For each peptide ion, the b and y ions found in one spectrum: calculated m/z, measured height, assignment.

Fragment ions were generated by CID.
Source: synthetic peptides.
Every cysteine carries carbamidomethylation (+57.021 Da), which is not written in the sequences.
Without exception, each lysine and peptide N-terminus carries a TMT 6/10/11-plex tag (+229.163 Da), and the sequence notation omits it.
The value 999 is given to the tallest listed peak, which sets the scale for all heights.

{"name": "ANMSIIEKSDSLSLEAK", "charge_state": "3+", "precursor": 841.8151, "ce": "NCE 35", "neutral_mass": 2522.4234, "msms": [[1547.85,20,"b10"],[1178.65,70,"y9"],[1112.12,140,"y16(2+)"],[1091.61,90,"y8"],[1074.58,130,"b16(2+)"],[1055.10,40,"y15(2+)"],[1039.07,280,"b15(2+)"],[989.58,140,"y14(2+)"],[988.53,120,"b7"],[976.59,370,"y7"],[974.54,100,"b14(2+)"],[946.06,60,"y13(2+)"],[918.00,80,"b13(2+)"],[889.56,160,"y6"],[874.49,140,"b12(2+)"],[859.49,80,"b6"],[817.94,130,"b11(2+)"],[776.47,230,"y5"],[774.43,999,"b10(2+)"],[768.46,260,"y10(2+)"],[746.41,160,"b5"],[716.92,60,"b9(2+)"],[689.44,130,"y4"],[673.40,110,"b8(2+)"],[633.32,60,"b4"],[589.83,20,"y9(2+)"],[576.36,100,"y3"],[546.29,50,"b3"],[447.31,150,"y2"],[415.25,50,"b2"],[376.28,120,"y1"],[301.21,30,"b1"]]}

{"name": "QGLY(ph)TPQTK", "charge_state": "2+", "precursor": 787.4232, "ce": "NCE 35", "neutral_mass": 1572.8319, "msms": [[1216.62,579,"y8"],[1198.57,140,"b8"],[1159.60,140,"y7"],[1097.52,360,"b7"],[1046.51,250,"y6"],[969.46,20,"b6"],[872.41,390,"b5"],[803.48,270,"y5"],[771.36,290,"b4"],[702.43,999,"y4"],[608.81,10,"y8(2+)"],[605.38,40,"y3"],[528.33,320,"b3"],[477.32,440,"y2"],[415.25,250,"b2"],[402.24,100,"y5(2+)"],[376.28,340,"y1"],[358.23,440,"b1"]]}

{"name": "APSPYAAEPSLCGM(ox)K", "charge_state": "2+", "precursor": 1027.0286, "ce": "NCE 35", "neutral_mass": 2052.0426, "msms": [[1752.85,250,"y14"],[1237.61,250,"y9"],[1166.57,250,"y8"],[1037.53,999,"y7"],[1016.53,749,"b8"],[887.48,500,"b7"],[876.93,500,"y14(2+)"],[816.45,500,"b6"],[745.41,250,"b5"],[485.29,250,"b3"],[376.28,250,"y1"]]}

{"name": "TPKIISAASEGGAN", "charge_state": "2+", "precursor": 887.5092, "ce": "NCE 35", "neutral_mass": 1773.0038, "msms": [[1456.88,30,"b10"],[1443.80,140,"y13"],[1327.83,60,"b9"],[1240.80,200,"b8"],[1169.77,120,"b7"],[1098.73,90,"b6"],[1011.70,260,"b5"],[898.61,110,"b4"],[821.48,969,"b13(2+)"],[785.53,919,"b3"],[763.32,40,"y9"],[757.45,490,"b11(2+)"],[728.94,999,"b10(2+)"],[722.40,10,"y13(2+)"],[676.29,10,"y8"],[664.42,350,"b9(2+)"],[620.91,340,"b8(2+)"],[605.25,20,"y7"],[585.39,180,"b7(2+)"],[534.22,30,"y6"],[447.18,10,"y5"],[428.27,10,"b2"],[331.22,110,"b1"]]}